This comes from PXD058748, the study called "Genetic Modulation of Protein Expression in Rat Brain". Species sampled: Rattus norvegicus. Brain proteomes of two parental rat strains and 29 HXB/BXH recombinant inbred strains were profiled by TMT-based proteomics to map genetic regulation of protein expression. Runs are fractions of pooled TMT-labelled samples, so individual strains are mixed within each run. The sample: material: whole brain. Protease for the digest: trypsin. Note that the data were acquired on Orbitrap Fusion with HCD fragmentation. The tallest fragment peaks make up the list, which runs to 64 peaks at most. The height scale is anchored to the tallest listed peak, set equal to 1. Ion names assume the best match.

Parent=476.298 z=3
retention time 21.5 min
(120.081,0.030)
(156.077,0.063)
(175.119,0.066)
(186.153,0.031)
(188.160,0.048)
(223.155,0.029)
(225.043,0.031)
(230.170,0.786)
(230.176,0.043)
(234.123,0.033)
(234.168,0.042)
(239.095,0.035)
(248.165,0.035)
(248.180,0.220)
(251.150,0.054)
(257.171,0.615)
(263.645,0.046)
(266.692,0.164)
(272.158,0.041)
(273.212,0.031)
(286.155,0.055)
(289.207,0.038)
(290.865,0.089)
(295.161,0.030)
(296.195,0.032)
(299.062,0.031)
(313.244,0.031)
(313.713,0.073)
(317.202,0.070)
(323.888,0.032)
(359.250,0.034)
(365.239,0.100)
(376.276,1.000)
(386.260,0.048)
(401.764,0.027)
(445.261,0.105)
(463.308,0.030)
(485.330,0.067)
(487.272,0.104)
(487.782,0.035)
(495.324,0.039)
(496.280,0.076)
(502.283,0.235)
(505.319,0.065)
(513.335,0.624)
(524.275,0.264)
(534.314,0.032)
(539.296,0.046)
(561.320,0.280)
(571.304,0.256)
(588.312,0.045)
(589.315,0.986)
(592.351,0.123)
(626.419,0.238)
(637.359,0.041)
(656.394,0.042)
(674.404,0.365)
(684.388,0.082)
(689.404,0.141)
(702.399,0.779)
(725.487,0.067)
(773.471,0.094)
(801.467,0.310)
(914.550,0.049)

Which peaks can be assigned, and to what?
376.28 y1, 513.34 y2, 257.17 y2 2+, 626.42 y3, 313.71 y3 2+, 725.49 y4, 463.31 y6 2+, 317.20 b1, 445.26 b2, 502.28 b3, 589.32 b4, 702.40 b5, 801.47 b6, 914.55 b7, 359.25 y1-NH3, 495.32 y2-H2O, 571.30 b4-H2O, 684.39 b5-H2O, 289.21 a1, 561.32 a4, 674.40 a5, 773.47 a6, 223.16 internal LH-CO, 251.15 internal LH, 230.17 cleaved tag

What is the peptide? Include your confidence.
1. [TMT6plex]-SQGSLVLHK[TMT6plex]: 0.99

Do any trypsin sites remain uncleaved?
None were missed.

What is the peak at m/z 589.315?
The signal at m/z 589.315 is annotated b4: the first 4 residues (SQGS), charge 1+.